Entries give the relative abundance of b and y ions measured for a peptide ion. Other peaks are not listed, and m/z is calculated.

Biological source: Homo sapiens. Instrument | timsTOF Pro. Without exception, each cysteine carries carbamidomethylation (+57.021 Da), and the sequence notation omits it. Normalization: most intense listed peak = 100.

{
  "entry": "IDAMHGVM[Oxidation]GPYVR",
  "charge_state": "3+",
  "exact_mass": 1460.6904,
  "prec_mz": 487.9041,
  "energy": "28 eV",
  "peak_list": [[516.2582, 51, "y9²⁺"], [534.3035, 51, "y4"], [591.3250, 15, "y5"], [617.2970, 46, "y11²⁺"], [625.2762, 10, "b6"], [674.8105, 100, "y12²⁺"], [724.3447, 35, "b7"], [738.3604, 12, "y6"], [837.4287, 29, "y7"], [894.4502, 36, "y8"], [1031.5092, 32, "y9"]]
}

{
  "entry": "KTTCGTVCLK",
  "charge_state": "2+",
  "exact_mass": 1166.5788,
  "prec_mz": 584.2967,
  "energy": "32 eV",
  "peak_list": [[491.2282, 100, "b4"], [519.2960, 46, "y4"], [677.3651, 38, "y6"], [748.3658, 35, "b7"], [837.3958, 44, "y7"], [1039.4911, 12, "y9"]]
}

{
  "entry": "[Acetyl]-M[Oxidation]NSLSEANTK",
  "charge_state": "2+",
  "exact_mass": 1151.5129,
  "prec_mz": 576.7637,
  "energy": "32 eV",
  "peak_list": [[362.2034, 100, "y3"], [391.1282, 27, "b3"], [562.2831, 29, "y5"], [649.3151, 54, "y6"], [762.3992, 28, "y7"], [849.4312, 30, "y8"], [963.4742, 23, "y9"]]
}

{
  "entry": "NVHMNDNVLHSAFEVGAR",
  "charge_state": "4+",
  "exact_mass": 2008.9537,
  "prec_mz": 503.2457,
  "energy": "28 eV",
  "peak_list": [[303.1775, 65, "y3"], [402.2459, 100, "y4"], [482.2180, 64, "b4"], [531.2885, 37, "y5"], [587.7747, 71, "b10²⁺"], [711.2879, 34, "b6"], [749.3940, 59, "y7"], [825.3308, 22, "b7"], [836.4261, 36, "y8"], [924.3992, 38, "b8"], [973.4850, 20, "y9"], [1037.4833, 61, "b9"], [1086.5691, 41, "y10"]]
}

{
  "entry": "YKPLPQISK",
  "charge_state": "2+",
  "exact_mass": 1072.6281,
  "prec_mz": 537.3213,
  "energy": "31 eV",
  "peak_list": [[292.1656, 42, "b2"], [347.2289, 91, "y3"], [502.3024, 28, "b4"], [572.3402, 100, "y5"], [685.4243, 48, "y6"], [727.4138, 25, "b6"], [782.4771, 79, "y7"], [840.4978, 46, "b7"], [927.5298, 41, "b8"]]
}

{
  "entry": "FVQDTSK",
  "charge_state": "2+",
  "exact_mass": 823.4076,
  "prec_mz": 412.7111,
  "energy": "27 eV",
  "peak_list": [[234.1448, 22, "y2"], [335.1925, 71, "y3"], [450.2195, 55, "y4"], [490.2296, 52, "b4"], [578.2780, 74, "y5"], [677.3464, 100, "y6"]]
}

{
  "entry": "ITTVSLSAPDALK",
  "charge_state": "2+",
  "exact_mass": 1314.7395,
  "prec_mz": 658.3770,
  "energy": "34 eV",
  "peak_list": [[331.2340, 100, "y3"], [502.2871, 73, "b5"], [543.3137, 83, "y5"], [614.3508, 83, "y6"], [615.3712, 75, "b6"], [701.3828, 50, "y7"], [702.4033, 55, "b7"], [814.4669, 93, "y8"], [901.4989, 100, "y9"], [1000.5673, 88, "y10"], [1056.5571, 49, "b11"], [1101.6150, 12, "y11"], [1202.6627, 61, "y12"]]
}

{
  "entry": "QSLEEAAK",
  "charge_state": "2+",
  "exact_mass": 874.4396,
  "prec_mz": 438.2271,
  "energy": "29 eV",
  "peak_list": [[218.1499, 35, "y2"], [418.2296, 52, "y4"], [547.2722, 100, "y5"], [660.3563, 31, "y6"], [729.3414, 28, "b7"], [747.3883, 48, "y7"]]
}

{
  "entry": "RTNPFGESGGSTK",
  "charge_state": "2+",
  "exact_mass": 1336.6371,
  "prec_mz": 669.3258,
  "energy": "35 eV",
  "peak_list": [[392.2140, 98, "y4"], [536.2675, 74, "y6"], [673.3416, 66, "b6"], [802.3842, 67, "b7"], [1003.4592, 89, "b10"], [1090.4912, 100, "b11"]]
}

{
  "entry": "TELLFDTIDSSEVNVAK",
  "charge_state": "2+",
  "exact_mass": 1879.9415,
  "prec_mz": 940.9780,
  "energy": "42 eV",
  "peak_list": [[231.0975, 98, "b2"], [344.1816, 70, "b3"], [431.2613, 100, "y4"], [457.2657, 82, "b4"], [604.3341, 100, "b5"], [659.3723, 49, "y6"], [719.3610, 80, "b6"], [746.4043, 6, "y7"], [820.4087, 29, "b7"], [833.4363, 51, "y8"], [933.4928, 79, "b8"], [948.4633, 45, "y9"], [1048.5198, 42, "b9"], [1061.5474, 81, "y10"], [1135.5518, 45, "b10"], [1162.5950, 51, "y11"], [1277.6219, 49, "y12"], [1424.6903, 31, "y13"], [1650.8585, 27, "y15"]]
}

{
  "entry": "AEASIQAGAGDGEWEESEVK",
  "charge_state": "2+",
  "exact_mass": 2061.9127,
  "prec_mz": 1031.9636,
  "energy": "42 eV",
  "peak_list": [[272.1241, 13, "b3"], [359.1561, 59, "b4"], [375.2238, 100, "y3"], [462.2558, 79, "y4"], [472.2402, 55, "b5"], [591.2985, 33, "y5"], [600.2988, 62, "b6"], [671.3359, 52, "b7"], [720.3410, 43, "y6"], [728.3574, 14, "b8"], [799.3945, 42, "b9"], [906.4203, 29, "y7"], [971.4429, 38, "b11"], [1092.4844, 14, "y9"], [1207.5114, 17, "y10"], [1264.5328, 42, "y11"], [1392.5914, 24, "y13"], [1463.6285, 34, "y14"]]
}